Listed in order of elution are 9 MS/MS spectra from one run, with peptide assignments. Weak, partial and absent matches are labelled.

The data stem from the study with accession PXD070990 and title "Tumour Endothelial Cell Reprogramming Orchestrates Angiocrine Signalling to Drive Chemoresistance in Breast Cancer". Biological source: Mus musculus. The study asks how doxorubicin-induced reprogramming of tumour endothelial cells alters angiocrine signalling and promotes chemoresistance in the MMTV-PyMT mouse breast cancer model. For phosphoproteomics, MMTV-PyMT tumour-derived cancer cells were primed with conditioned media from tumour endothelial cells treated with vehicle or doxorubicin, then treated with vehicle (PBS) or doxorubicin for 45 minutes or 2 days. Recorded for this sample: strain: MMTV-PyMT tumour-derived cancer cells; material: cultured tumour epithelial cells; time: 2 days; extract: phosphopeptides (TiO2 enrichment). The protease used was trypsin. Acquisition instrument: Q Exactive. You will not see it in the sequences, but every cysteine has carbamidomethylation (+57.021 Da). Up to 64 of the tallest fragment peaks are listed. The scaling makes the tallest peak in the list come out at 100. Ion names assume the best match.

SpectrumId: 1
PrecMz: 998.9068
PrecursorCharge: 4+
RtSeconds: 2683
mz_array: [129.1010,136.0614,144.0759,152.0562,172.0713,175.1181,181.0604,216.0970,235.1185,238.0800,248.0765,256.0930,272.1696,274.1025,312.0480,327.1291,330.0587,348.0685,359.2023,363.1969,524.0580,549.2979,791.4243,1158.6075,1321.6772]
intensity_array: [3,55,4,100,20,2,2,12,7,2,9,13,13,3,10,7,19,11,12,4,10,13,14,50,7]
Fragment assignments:
  175.12 y1 +R
  363.20 y3 +ST
  549.30 y5 +SV
  791.42 y7 +LE
  1158.61 y11
  1321.68 y12 +Y
  216.10 b2 +SQ
Assignment: SQPHSS[Phospho]TSNQETSDSEM[Oxidation]EM[Oxidation]EAEHYPNGVLESVSTR (0.10); SQPHS[Phospho]STSNQETSDSEM[Oxidation]EM[Oxidation]EAEHYPNGVLESVSTR (0.10); SQPHSSTSNQETS[Phospho]DSEM[Oxidation]EM[Oxidation]EAEHYPNGVLESVSTR (0.10); SQPHSSTS[Phospho]NQETSDSEM[Oxidation]EM[Oxidation]EAEHYPNGVLESVSTR (0.10); something unlisted (0.60)
These differ only in where the modification sits.
Precursor neutral mass: 3991.598 Da

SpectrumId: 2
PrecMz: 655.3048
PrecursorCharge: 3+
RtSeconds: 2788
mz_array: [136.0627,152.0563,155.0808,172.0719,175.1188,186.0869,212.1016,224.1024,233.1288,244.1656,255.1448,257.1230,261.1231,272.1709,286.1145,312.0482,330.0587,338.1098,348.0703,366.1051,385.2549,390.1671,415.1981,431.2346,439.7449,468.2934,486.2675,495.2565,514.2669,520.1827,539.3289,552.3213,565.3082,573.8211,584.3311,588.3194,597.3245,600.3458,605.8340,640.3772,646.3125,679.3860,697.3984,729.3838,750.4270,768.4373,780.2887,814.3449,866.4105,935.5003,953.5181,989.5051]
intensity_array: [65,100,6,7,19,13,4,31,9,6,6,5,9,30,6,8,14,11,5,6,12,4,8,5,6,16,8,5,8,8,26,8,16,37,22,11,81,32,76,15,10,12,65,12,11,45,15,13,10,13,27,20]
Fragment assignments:
  175.12 y1 +R
  272.17 y2 +P
  385.25 y3 +L
  866.41 y8
  172.07 b2 +NG
  286.11 b3 +N
  814.34 b9
  255.14 y2-NH3
  468.29 y4-H3PO4
  539.33 y5-H3PO4
  640.38 y6-H3PO4
  697.40 y7-H3PO4
  768.44 y8-H3PO4
  953.52 y10-H3PO4
  212.10 internal-GGP
  257.12 internal-GQA
  415.20 internal-PGPY
  514.27 internal-PGPYV
Assignment: NGNGGPGPYVGQAGTAT[Phospho]LPR (0.98)
Bond coverage: 7 of 19
Precursor neutral mass: 1962.893 Da

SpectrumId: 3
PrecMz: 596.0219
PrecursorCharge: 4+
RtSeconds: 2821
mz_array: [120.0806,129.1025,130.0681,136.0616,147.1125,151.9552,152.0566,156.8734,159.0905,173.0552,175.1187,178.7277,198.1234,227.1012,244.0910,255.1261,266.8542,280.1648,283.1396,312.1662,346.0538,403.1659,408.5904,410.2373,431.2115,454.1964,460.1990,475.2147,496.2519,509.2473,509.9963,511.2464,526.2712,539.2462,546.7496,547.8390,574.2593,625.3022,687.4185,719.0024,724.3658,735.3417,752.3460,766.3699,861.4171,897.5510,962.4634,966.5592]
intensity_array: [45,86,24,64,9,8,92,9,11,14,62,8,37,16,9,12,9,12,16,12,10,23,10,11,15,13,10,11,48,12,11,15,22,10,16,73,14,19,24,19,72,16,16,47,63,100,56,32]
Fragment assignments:
  175.12 y1 +R
  496.25 y4 +FSS
  724.37 y6 +EV
  861.42 y7 +H
  431.21 y7 2+
  962.46 y8 +T
  625.30 y10 2+ +TW
  766.37 y13 2+ +PGQ
  511.25 y13 3+
  283.14 b3-H2O
  526.27 b5-H3PO4
  312.17 b6-H3PO4 2+
  120.08 immonium F
  159.09 immonium W
Assignment: KGDRS[Phospho]PEPGQTWTHEVFSSR (0.90)
Bond coverage: 7 of 19
Protein match: AHNAK nucleoprotein (Ahnak, E9Q616)
Residues: 90-109
Precursor neutral mass: 2380.058 Da

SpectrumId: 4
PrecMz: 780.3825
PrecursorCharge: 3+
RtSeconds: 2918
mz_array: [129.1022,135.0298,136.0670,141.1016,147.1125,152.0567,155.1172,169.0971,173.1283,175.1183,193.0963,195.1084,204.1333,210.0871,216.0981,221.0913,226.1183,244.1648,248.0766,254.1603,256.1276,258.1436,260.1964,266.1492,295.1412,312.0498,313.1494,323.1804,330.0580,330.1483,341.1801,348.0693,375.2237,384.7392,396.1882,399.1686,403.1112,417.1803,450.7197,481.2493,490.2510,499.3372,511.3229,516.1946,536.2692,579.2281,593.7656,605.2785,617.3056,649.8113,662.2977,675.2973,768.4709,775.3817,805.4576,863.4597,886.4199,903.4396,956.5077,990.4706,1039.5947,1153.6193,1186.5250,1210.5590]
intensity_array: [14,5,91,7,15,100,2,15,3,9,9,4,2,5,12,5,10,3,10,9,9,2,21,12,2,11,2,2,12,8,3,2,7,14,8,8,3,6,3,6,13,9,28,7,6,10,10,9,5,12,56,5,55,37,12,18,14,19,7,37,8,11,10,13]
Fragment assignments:
  175.12 y1 +R
  499.34 y4 +PVK
  768.47 y7 +PAT
  384.74 y7 2+
  1039.59 y10 +GDV
  1153.62 y11 +N
  863.46 y17 2+
  956.51 y19 2+ +SV
  330.15 b3-H3PO4
  417.18 b4-H3PO4
Assignment: S[Phospho]LM[Oxidation]SVSGIESVNGDVPATPVKR (0.90)
Bond coverage: 7 of 21
Protein match: RELT-like protein 1 (Rell1, Q8K2J7)
Residues: 245-266
Precursor neutral mass: 2338.126 Da

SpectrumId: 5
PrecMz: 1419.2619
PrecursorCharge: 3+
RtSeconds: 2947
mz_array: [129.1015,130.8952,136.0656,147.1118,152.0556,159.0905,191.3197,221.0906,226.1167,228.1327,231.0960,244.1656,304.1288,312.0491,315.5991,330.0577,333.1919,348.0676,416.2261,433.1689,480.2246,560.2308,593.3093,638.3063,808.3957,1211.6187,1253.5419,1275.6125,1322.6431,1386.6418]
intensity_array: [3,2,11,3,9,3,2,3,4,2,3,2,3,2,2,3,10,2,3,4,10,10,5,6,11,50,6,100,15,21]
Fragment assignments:
  147.11 y1 +K
  333.19 y2 +W
  480.22 y3 +M[Oxidation]
  593.31 y4 +L
  808.40 y6 +SQ
  1275.61 y10
  638.31 y10 2+
  221.09 b2 +YG
  1253.54 b11
  129.10 y1-H2O
  416.23 y3-CH4SO
  1386.64 y11-NH3
  304.13 b3-H2O
  433.17 b4-H2O
  226.12 internal-QP
  228.13 internal-LN
  231.10 internal-TE
  560.23 internal-PPSYD
  159.09 immonium W
Assignment: YGTELNQGDM[Oxidation]KPPSYDS[Phospho]DEGNETEVQPQQNSQLM[Oxidation]WK (0.20); YGTELNQGDM[Oxidation]KPPS[Phospho]YDSDEGNETEVQPQQNSQLM[Oxidation]WK (0.20); YGTELNQGDM[Oxidation]KPPSYDSDEGNET[Phospho]EVQPQQNSQLM[Oxidation]WK (0.10); YGTELNQGDM[Oxidation]KPPSY[Phospho]DSDEGNETEVQPQQNSQLM[Oxidation]WK (0.05); something unlisted (0.45)
These differ only in where the modification sits.
Precursor neutral mass: 4254.764 Da

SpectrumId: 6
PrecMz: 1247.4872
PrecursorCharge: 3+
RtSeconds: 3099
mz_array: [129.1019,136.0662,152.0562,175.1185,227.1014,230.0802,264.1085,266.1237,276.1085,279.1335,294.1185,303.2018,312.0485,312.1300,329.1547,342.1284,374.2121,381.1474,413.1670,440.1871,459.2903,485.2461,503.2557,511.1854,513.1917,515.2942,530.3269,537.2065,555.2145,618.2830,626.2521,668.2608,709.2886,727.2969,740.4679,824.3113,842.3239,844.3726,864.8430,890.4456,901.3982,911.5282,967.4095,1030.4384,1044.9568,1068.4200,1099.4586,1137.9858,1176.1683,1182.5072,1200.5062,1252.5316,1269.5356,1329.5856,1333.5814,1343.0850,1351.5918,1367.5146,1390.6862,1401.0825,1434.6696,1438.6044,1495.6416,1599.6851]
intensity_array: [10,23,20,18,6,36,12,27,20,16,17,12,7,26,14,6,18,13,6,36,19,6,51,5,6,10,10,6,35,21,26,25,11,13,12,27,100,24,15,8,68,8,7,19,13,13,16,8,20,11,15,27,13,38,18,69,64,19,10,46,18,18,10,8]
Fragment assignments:
  175.12 y1 +R
  374.21 y3 +AQ
  503.26 y4 +E
  618.28 y5 +D
  844.37 y7 +PE
  901.40 y8 +G
  1030.44 y9 +E
  312.13 b3 +SSH
  440.19 b4 +Q
  555.21 b5 +D
  626.25 b6 +A
  727.30 b7 +T
  842.32 b8 +D
  1068.42 b10 +PE
  1252.53 b12 +AL
  1495.64 b14 +WG
  485.25 y4-H2O
  1099.46 y10-H3PO4
  1200.51 y11-H3PO4
  1367.51 y12-H3PO4
  1401.08 y25-H3PO4 2+
  294.12 b3-H2O
  537.21 b5-H2O
  709.29 b7-H2O
  824.31 b8-H2O
  227.10 internal-PE
  266.12 internal-HQ
  342.13 internal-DPE
  381.15 internal-HQD
  413.17 internal-DPEA
Assignment: SSHQDATDPEALWGVHQTEADS[Phospho]TS[Phospho]EGPEDEAQR (0.90)
Bond coverage: 16 of 32
Protein match: Inverted formin-2 (Inf2, Q0GNC1)
Residues: 1151-1183
Precursor neutral mass: 3739.440 Da

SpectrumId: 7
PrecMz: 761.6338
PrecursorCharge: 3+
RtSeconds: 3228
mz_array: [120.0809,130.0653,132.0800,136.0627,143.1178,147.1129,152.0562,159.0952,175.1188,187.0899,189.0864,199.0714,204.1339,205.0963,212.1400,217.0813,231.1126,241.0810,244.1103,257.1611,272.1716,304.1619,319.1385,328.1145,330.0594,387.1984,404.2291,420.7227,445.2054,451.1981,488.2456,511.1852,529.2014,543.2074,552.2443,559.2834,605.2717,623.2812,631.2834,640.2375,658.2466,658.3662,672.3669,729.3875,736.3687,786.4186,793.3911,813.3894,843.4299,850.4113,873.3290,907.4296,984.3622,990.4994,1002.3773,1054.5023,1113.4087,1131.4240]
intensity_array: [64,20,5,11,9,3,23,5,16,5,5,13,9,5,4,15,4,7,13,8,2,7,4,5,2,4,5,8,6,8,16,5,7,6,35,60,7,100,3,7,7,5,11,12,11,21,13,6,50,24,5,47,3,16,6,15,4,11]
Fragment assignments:
  175.12 y1 +R
  304.16 y2 +E
  451.20 y3 +M[Oxidation]
  552.24 y4 +T
  623.28 y5 +A
  736.37 y6 +I
  793.39 y7 +G
  850.41 y8 +G
  907.43 y9 +G
  1054.50 y10 +F
  244.11 b2 +GW
  387.20 y3-CH4SO
  488.25 y4-CH4SO
  559.28 y5-CH4SO
  605.27 y5-H2O
  672.37 y6-CH4SO
  729.39 y7-CH4SO
  843.43 y9-CH4SO
  990.50 y10-CH4SO
  529.20 b5-H3PO4
  658.25 b6-H3PO4
  873.33 b8-H3PO4
  1002.38 b9-H3PO4
  1131.42 b10-H3PO4
  189.09 internal-SE-CO
  199.07 internal-SE-H2O
  205.10 internal-FG
  217.08 internal-SE
  319.14 internal-FGGG
  120.08 immonium F
Assignment: GWSES[Phospho]EQSEEFGGGIATM[Oxidation]ER (0.45); GWS[Phospho]ESEQSEEFGGGIATM[Oxidation]ER (0.35); GWSESEQS[Phospho]EEFGGGIATM[Oxidation]ER (0.15)
These differ only in where the modification sits.
Protein match: LIM domain and actin-binding protein 1 (Lima1, Q9ERG0)
Residues: 613-632
Precursor neutral mass: 2281.880 Da

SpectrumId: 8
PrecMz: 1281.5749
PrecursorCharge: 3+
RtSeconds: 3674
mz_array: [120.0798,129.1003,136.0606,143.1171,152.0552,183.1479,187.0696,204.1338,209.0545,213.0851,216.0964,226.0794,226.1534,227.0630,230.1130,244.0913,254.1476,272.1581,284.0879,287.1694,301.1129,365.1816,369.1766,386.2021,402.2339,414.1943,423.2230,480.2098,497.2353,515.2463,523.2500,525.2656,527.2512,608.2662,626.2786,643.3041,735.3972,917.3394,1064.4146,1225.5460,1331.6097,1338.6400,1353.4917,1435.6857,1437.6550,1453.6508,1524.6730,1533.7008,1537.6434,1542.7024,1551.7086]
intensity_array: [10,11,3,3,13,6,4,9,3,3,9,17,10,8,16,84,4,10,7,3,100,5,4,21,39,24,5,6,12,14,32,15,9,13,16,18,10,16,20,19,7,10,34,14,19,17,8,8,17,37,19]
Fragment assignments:
  204.13 y2 +GK
  402.23 y4 +PT
  917.34 y8
  1064.41 y9 +F
  1353.49 y12 +SSD
  1537.64 y14 +AL
  244.09 b2 +NE
  301.11 b3 +G
  414.19 b4 +I
  515.25 b5 +T
  643.30 b6 +Q
  129.10 y1-H2O
  287.17 y3-H2O
  1551.71 y30-H3PO4 2+
  226.08 b2-H2O
  227.06 b2-NH3
  284.09 b3-NH3
  497.24 b5-H2O
  626.28 b6-NH3
  216.10 a2
  386.20 a4
  187.07 internal-EG
  213.09 internal-PD
  226.15 internal-PK
  230.11 internal-TQ
  254.15 internal-GIT-H2O
  272.16 internal-GIT
  423.22 internal-PLPD
  525.27 internal-PDSPK
  120.08 immonium F
Assignment: NEGITQPLPDSPKPMGTDQAIDALSSDFTCSS[Phospho]PTGK (0.70); NEGITQPLPDSPKPMGTDQAIDALSSDFTCS[Phospho]SPTGK (0.15); something unlisted (0.15)
These differ only in where the modification sits.
Protein match: Calpastatin (Cast, P51125)
Residues: 293-328
Precursor neutral mass: 3841.703 Da

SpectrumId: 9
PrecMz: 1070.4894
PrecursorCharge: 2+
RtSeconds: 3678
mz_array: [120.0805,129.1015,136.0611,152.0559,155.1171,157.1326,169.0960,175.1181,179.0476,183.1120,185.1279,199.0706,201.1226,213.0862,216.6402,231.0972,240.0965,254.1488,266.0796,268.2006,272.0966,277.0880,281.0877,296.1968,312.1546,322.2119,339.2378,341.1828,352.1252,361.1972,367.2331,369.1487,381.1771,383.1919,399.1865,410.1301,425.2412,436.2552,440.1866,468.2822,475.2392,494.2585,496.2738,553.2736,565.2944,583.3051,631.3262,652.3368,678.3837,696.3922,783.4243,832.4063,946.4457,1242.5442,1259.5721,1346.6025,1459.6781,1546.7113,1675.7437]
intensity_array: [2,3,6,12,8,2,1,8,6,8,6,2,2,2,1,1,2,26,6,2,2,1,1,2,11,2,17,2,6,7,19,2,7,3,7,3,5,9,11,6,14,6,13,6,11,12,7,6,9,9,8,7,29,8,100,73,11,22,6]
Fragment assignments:
  175.12 y1 +R
  361.20 y2 +W
  475.24 y3 +N
  631.33 y5 +GV
  832.41 y7 +SN
  946.45 y8 +N
  1259.57 y11 +PTD
  1346.60 y12 +S
  1459.68 y13 +L
  1546.71 y14 +S
  185.13 b2 +AL
  352.13 b3 +S[Phospho]
  1242.54 y11-NH3
  254.15 b3-H3PO4
  367.23 b4-H3PO4
  496.27 b5-H3PO4
  583.31 b6-H3PO4
  696.39 b7-H3PO4
  783.42 b8-H3PO4
  157.13 a2
  183.11 internal-SL-H2O
  201.12 internal-SL
  281.09 internal-LS[Phospho]
  410.13 internal-S[Phospho]IE
Assignment: ALS[Phospho]IESLSPTDNSNGVNWR (0.99)
Bond coverage: 12 of 18
Protein match: StAR-related lipid transfer protein 13 (Stard13, Q923Q2)
Residues: 409-427
Precursor neutral mass: 2138.964 Da